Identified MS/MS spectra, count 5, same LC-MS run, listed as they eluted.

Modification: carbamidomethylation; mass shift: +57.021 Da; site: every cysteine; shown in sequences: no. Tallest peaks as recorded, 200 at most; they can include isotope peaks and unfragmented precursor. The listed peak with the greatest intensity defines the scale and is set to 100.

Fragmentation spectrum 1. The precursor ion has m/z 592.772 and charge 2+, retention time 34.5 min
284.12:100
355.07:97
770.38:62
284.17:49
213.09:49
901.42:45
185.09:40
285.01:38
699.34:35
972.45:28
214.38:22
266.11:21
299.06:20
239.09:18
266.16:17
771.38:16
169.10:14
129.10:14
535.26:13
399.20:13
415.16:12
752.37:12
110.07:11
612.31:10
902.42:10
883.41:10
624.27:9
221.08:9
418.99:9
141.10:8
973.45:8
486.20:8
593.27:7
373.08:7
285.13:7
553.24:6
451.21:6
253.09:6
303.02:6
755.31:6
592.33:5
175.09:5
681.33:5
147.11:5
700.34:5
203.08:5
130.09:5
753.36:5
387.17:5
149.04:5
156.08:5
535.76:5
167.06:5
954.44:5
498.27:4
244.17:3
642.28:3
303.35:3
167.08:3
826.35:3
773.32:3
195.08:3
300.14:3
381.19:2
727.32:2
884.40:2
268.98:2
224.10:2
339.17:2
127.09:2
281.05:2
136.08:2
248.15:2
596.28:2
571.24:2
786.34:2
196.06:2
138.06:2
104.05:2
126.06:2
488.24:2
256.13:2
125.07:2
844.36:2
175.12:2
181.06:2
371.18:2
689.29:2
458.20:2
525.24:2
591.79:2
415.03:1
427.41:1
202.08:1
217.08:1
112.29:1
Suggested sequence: DPAMASNVDHK [very strong]
Molecular formula: C48H77N15O18S
Matched intensity: 67%
Stretches of unproven order: none
Peak assignments: M immonium at 104.05 | H immonium at 110.07 | y1-18 at 129.10 | y1-17 at 130.09 | PA-28 internal at 141.10 | y1 at 147.11 | PA internal at 169.10 | AM-28 internal at 175.09 | a2 at 185.09 | b2-18 at 195.08 | SN internal at 202.08 | AM internal at 203.08 | b2 at 213.09 | DH internal at 253.09 | a3 at 256.13 | b3-18 at 266.11 | y2-18 at 266.16 | b3 at 284.12 | y2 at 284.17 | b3 13C at 285.13 | PAM internal at 300.14 | PAMA internal at 371.18 | y3-18 at 381.19 | a4 at 387.17 | y3 at 399.20 | b4 at 415.16 | y8(2+) at 451.21 | a5 at 458.20 | b5 at 486.20 | y4 at 498.27 | y10(2+) at 535.26 | y10(2+) 13C at 535.76 | y5 at 612.31 | y6-18 at 681.33 | y6 at 699.34 | y6 13C at 700.34 | y7-18 at 752.37 | y7 at 770.38 | y7 13C at 771.38 | b8 at 786.34 | y8-18 at 883.41 | y8-17 at 884.40 | y8 at 901.42 | y8 13C at 902.42 | y9-18 at 954.44 | y9 at 972.45 | y9 13C at 973.45

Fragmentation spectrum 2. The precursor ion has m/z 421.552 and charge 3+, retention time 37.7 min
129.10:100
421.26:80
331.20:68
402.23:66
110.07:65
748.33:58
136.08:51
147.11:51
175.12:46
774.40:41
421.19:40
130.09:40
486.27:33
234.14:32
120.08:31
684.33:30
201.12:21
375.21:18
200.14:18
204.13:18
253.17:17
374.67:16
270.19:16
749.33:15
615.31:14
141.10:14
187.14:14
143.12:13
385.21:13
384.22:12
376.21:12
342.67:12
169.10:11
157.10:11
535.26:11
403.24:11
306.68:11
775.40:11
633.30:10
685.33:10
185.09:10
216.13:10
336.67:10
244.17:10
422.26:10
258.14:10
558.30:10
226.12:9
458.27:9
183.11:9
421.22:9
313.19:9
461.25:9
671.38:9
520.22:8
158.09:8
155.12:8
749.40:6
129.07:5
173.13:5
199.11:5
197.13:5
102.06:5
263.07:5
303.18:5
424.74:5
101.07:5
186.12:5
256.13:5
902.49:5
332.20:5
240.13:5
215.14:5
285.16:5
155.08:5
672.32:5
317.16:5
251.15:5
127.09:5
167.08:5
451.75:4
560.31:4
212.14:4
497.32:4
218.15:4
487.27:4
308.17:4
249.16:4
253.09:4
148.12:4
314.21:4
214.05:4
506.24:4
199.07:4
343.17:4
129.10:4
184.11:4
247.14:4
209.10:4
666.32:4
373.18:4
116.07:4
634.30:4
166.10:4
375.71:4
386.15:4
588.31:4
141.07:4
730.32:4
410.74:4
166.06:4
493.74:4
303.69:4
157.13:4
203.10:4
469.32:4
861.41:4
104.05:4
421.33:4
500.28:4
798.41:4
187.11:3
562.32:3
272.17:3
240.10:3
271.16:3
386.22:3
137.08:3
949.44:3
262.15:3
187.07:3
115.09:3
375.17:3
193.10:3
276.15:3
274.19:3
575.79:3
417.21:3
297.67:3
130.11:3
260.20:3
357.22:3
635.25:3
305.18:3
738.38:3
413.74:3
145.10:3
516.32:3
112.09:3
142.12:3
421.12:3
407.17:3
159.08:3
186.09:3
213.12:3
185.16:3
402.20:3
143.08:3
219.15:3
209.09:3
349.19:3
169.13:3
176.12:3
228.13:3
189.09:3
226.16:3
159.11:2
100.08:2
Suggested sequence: IRSEM[+15.9949]DIAPSK [very strong]
Molecular formula: C52H91N15O19S
Matched intensity: 41%
Stretches of unproven order: I1-R2
Peak assignments: E immonium at 102.06 | M immonium at 104.05 | R-17 immonium at 112.09 | b2-17(2+) at 127.09 | y1-18 at 129.10 | y1-17 at 130.09 | y1-18 13C at 130.11 | y1 at 147.11 | y1 13C at 148.12 | y3-18(2+) at 157.10 | y3(2+) at 166.10 | y2-18 at 216.13 | y2 at 234.14 | y5-18(2+) at 249.16 | b2-17 at 253.17 | APS internal at 256.13 | b2 at 270.19 | y3-18 at 313.19 | b5(2+) at 317.16 | y3 at 331.20 | y3 13C at 332.20 | b3 at 357.22 | RSE internal at 373.18 | b6(2+) at 374.67 | b6(2+) 13C at 375.17 | y4-18 at 384.22 | y4 at 402.23 | y4 13C at 403.24 | a4 at 458.27 | b4 at 486.27 | b4 13C at 487.27 | RSEM[+15.9949] internal at 520.22 | b5 at 633.30 | b5 13C at 634.30 | b6-64 at 684.33 | b6-64 13C at 685.33 | b6-18 at 730.32 | b6 at 748.33 | b6 13C at 749.33 | b7 at 861.41

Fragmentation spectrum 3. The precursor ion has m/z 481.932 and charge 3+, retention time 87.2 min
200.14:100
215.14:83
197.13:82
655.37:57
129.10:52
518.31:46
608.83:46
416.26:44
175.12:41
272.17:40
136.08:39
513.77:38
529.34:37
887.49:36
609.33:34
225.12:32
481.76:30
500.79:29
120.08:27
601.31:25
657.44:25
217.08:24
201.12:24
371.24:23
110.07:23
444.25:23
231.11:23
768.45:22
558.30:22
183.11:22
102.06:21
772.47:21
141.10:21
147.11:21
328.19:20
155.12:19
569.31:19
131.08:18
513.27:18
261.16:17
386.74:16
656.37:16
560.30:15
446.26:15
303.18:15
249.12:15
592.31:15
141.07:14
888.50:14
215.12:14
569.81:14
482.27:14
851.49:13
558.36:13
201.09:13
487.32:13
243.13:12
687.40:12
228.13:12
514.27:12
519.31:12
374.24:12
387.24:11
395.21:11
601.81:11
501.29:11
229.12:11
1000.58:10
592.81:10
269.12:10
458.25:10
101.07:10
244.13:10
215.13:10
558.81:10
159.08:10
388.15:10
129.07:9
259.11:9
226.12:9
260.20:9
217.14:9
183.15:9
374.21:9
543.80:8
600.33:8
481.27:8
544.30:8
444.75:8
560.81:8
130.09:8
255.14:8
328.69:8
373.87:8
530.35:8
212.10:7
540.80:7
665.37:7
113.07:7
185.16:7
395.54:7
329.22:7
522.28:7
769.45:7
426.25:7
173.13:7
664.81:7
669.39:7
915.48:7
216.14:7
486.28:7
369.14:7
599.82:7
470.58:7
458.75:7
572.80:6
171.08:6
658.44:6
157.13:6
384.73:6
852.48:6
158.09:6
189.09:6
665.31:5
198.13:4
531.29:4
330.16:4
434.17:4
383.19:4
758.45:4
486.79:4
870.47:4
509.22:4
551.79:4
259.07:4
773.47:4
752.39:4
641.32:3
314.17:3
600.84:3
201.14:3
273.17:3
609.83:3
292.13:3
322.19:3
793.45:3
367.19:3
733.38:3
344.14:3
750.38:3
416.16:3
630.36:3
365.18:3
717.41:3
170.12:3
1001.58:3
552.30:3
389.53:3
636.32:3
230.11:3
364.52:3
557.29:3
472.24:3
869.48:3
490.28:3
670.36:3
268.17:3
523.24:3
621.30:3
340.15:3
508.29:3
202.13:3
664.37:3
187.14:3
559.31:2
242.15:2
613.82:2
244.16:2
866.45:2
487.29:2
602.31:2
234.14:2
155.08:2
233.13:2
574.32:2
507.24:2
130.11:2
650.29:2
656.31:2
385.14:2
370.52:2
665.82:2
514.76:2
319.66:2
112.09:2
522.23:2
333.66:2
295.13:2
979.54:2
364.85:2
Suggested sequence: NITDIDDKIIQR [very strong]
Molecular formula: C61H106N18O22
Matched intensity: 28%
Stretches of unproven order: none
Peak assignments: Q immonium at 101.07 | R-17 immonium at 112.09 | y1-17 at 158.09 | y1 at 175.12 | a2 at 200.14 | a2 13C at 201.14 | b2 at 228.13 | y2 at 303.18 | y5(2+) at 329.22 | ITD internal at 330.16 | DID internal at 344.14 | y6(2+) at 386.74 | y6(2+) 13C at 387.24 | y3 at 416.26 | y7(2+) at 444.25 | y7(2+) 13C at 444.75 | IDDK internal at 472.24 | y8(2+) at 500.79 | y8(2+) 13C at 501.29 | y4 at 529.34 | y4 13C at 530.35 | b5 at 557.29 | y9(2+) at 558.30 | y9(2+) 13C at 558.81 | y9(2+) 13C2 at 559.31 | y10-18(2+) at 599.82 | y10(2+) at 608.83 | y10(2+) 13C at 609.33 | y10(2+) 13C2 at 609.83 | y5 at 657.44 | y5 13C at 658.44 | y11(2+) at 665.37 | y6 at 772.47 | y6 13C at 773.47 | y7-18 at 869.48 | y7-17 at 870.47 | y7 at 887.49 | y7 13C at 888.50 | y8 at 1000.58 | y8 13C at 1001.58

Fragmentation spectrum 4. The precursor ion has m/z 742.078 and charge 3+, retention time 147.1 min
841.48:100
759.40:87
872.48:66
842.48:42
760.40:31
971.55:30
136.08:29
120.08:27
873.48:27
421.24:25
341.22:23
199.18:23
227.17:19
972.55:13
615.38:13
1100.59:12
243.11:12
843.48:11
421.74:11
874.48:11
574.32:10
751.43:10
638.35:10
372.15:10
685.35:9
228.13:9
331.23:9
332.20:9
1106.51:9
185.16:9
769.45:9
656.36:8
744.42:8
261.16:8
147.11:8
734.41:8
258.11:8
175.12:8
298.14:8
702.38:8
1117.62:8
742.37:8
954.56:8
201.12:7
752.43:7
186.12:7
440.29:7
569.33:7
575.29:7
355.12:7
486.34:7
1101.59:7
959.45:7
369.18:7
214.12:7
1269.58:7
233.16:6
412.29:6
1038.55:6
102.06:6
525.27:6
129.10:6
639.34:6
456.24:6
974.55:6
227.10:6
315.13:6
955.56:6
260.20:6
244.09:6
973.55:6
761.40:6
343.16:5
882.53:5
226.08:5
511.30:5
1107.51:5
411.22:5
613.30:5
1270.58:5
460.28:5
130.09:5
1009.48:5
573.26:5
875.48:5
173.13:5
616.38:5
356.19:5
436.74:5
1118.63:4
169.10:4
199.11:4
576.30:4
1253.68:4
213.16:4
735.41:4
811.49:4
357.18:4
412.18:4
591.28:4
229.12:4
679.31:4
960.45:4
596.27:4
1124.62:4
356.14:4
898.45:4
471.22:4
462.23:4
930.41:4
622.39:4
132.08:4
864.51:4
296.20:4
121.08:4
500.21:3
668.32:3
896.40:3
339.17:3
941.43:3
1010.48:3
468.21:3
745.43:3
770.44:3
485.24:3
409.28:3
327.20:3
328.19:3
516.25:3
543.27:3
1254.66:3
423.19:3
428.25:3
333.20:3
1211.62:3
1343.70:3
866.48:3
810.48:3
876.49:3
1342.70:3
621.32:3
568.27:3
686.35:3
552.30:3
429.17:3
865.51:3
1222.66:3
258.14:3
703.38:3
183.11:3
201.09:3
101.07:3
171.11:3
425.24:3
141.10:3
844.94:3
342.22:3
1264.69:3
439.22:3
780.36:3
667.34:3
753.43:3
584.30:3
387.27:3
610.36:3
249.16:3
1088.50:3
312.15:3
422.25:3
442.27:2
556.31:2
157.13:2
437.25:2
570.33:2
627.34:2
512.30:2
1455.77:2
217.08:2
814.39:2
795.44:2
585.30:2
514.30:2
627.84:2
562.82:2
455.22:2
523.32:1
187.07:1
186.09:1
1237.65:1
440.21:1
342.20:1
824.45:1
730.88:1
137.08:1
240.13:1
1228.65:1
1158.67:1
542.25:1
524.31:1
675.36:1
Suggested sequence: ILNVESILNQEVIGQNEALK [very strong]
Molecular formula: C97H166N26O33
Matched intensity: 51%
Stretches of unproven order: none
Peak assignments: Q immonium at 101.07 | E immonium at 102.06 | y1-18 at 129.10 | y1-17 at 130.09 | y1 at 147.11 | IG internal at 171.11 | SI-28 internal at 173.13 | SI-18 internal at 183.11 | VI-28 internal at 185.16 | GQ internal at 186.09 | NV-28 internal at 186.12 | a2 at 199.18 | EA internal at 201.09 | SI internal at 201.12 | VI internal at 213.16 | NV internal at 214.12 | ES internal at 217.08 | NE-18 internal at 226.08 | b2 at 227.17 | LN internal at 228.13 | VE internal at 229.12 | NQ internal at 243.11 | NE internal at 244.09 | QE internal at 258.11 | y2 at 260.20 | NEA internal at 315.13 | LNV internal at 327.20 | y3 at 331.23 | QEV-18 internal at 339.17 | b3 at 341.22 | EVI internal at 342.20 | b3 13C at 342.22 | NVE internal at 343.16 | LNQ internal at 356.19 | QEV internal at 357.18 | NQE internal at 372.15 | a4 at 412.29 | SILN internal at 428.25 | GQNE internal at 429.17 | y8(2+) at 436.74 | y8(2+) 13C at 437.25 | b4 at 440.29 | y4-18 at 442.27 | LNVE internal at 456.24 | y4 at 460.28 | NQEV internal at 471.22 | LNQE internal at 485.24 | b5-17 at 552.30 | y5-18 at 556.31 | b5 at 569.33 | b5 13C at 570.33 | y5 at 574.32 | b6-18 at 638.35 | b6-17 at 639.34 | b6 at 656.36 | y6-17 at 685.35 | y6-17 13C at 686.35 | y6 at 702.38 | y6 13C at 703.38 | b7-18 at 751.43 | y7 at 759.40 | y7 13C at 760.40 | y7 13C2 at 761.40 | b7 at 769.45 | b7 13C at 770.44 | b8-18 at 864.51 | b8-17 at 865.51 | y8 at 872.48 | y8 13C at 873.48 | y8 13C2 at 874.48 | y8 13C3 at 875.48 | b8 at 882.53 | y9 at 971.55 | y9 13C at 972.55 | y9 13C2 at 973.55 | y9 13C3 at 974.55 | y10 at 1100.59 | y10 13C at 1101.59 | y11-17 at 1211.62 | y11 at 1228.65 | b11 at 1253.68 | y12 at 1342.70 | y12 13C at 1343.70 | y13 at 1455.77

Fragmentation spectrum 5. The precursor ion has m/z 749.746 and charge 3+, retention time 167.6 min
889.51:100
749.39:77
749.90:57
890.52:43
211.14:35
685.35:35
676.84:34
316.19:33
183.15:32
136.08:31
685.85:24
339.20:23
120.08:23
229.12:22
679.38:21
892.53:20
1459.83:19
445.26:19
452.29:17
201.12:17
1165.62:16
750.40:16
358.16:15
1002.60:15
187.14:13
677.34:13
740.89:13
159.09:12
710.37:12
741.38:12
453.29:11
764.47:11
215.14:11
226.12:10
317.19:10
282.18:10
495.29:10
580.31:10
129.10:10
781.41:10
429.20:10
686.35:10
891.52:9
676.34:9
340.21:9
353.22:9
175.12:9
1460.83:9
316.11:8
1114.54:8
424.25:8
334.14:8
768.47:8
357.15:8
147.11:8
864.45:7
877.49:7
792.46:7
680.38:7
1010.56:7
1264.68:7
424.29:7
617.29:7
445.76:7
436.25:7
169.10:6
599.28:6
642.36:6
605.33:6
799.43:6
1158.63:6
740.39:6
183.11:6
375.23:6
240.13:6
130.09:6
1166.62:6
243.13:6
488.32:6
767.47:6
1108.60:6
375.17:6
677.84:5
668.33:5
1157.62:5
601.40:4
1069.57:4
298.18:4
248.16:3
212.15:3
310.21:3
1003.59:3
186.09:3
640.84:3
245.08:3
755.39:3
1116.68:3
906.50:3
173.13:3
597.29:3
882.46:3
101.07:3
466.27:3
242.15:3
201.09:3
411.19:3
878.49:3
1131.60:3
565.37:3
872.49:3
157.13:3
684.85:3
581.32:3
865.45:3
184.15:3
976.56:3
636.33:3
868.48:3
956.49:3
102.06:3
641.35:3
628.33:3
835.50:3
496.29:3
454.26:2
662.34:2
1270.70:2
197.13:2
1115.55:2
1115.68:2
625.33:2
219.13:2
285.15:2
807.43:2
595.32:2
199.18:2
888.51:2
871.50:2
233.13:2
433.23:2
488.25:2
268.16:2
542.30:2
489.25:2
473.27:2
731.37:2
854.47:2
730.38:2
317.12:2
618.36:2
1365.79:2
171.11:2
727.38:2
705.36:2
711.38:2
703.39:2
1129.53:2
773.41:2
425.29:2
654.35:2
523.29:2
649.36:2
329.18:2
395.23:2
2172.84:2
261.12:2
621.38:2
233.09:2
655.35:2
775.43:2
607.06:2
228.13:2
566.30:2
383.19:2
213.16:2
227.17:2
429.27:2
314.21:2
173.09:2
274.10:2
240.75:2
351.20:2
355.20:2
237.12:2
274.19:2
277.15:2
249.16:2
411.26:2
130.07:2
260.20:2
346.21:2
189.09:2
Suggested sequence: IDEAPALATYSLLPIVNAFTK [very strong]
Molecular formula: C105H167N23O31
Matched intensity: 36%
Stretches of unproven order: I1-D2, P5-A6, Y10-S11
Peak assignments: E immonium at 102.06 | F immonium at 120.08 | y1-18 at 129.10 | y1-17 at 130.09 | Y immonium at 136.08 | y1 at 147.11 | a2 at 201.12 | b2 at 229.12 | APA internal at 240.13 | y2 at 248.16 | PAL internal at 282.18 | VNA internal at 285.15 | PIV internal at 310.21 | SLL internal at 314.21 | DEA internal at 316.11 | DEA internal 13C at 317.12 | APAL internal at 353.22 | b3 at 358.16 | y3 at 395.23 | b4-18 at 411.19 | SLLP internal at 411.26 | PIVN internal at 424.25 | b4 at 429.20 | y8-18(2+) at 436.25 | y8(2+) at 445.26 | y8(2+) 13C at 445.76 | PALAT internal at 454.26 | y4 at 466.27 | PIVNA internal at 495.29 | PIVNA internal 13C at 496.29 | y5 at 580.31 | b6 at 597.29 | PIVNAF internal at 642.36 | y6 at 679.38 | y6 13C at 680.38 | b7 at 710.37 | b7 13C at 711.38 | y7-17 at 775.43 | b8 at 781.41 | y7 at 792.46 | b9-18 at 864.45 | b9-18 13C at 865.45 | y8-18 at 871.50 | y8-17 at 872.49 | b9 at 882.46 | y8 at 889.51 | y8 13C at 890.52 | y8 13C2 at 891.52 | y9 at 1002.60 | b11-18 at 1114.54 | y10 at 1115.68 | y10 13C at 1116.68

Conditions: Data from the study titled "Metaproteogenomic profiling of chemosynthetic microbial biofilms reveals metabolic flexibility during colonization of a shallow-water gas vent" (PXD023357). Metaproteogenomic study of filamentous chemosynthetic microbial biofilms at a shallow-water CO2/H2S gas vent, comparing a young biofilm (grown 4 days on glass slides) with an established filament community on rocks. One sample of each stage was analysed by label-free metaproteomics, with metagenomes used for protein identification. Sample details: organism: microbial mat metagenome (Epsilon- and Gammaproteobacteria); material: filamentous microbial biofilm; setting: shallow-water marine gas vent, about 3 m depth; extract: total protein, Laemmli buffer and urea, in-gel trypsin digest; method: label-free nanoLC-MS/MS, C18, Q Exactive HF, data-dependent acquisition. The proteins underwent trypsin digestion.